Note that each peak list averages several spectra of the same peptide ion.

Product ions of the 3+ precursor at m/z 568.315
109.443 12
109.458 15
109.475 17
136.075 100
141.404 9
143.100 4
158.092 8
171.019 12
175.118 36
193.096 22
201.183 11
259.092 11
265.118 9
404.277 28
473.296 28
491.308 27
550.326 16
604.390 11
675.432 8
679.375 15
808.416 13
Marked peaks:
* 136.075 = imm(Y)
* 158.092 = y1-NH3
* 175.118 = y1
* 259.092 = int. EE
* 404.277 = b1
* 473.296 = b2-H2O
* 491.308 = b2
* 550.326 = y4
* 604.390 = b3
* 675.432 = b4
* 679.375 = y5
* 808.416 = y6
First choice: (+304.21)-VSLAGYEEYIVR
Probability correct: 99%
Elemental formula: C71[13C]7H123N18[15N]O23; Order not shown by the fragments: G5-Y6, Y9-V11

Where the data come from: Taxon: Arabidopsis thaliana. These are HCD spectra.